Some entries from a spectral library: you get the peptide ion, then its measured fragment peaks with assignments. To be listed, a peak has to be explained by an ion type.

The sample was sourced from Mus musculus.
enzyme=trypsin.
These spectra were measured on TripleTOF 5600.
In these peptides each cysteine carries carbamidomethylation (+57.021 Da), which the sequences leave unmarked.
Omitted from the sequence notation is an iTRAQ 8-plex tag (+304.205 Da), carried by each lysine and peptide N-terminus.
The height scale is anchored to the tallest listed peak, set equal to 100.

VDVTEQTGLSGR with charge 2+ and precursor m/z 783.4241
158.090	3	y1-NH3
175.119	6	y1
404.275	11	b1
489.276	3	y5
519.304	13	b2
618.376	3	b3
718.391	4	y7
847.422	3	y8
948.486	6	y9
1029.531	3	y10-H2O
1047.548	16	y10
1162.566	19	y11
1565.832	100	parent
Reliability: very strong, 99%

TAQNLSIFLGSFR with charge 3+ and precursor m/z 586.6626
158.092	22	y1-NH3
175.119	49	y1
243.108	19	int QN
305.161	17	y2-NH3
406.256	44	b1
449.215	14	y4-NH3
466.240	66	y4
477.295	32	b2
520.305	17	y9++
579.326	48	y5
605.353	64	b3
719.391	98	b4
726.393	100	y6
839.487	23	y7
901.500	36	b6-H2O
919.505	20	b6
926.499	55	y8
Reliability: very strong, 99%

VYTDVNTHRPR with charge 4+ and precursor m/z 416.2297
110.071	64	immonium H
136.075	100	immonium Y
175.122	29	y1
255.145	15	y2-NH3
272.172	32	y2
404.280	34	b1
411.247	14	y3-NH3
649.350	17	y5-NH3
763.405	16	y6-NH3
879.497	15	y7
1095.587	21	y9
Reliability: very strong, 99%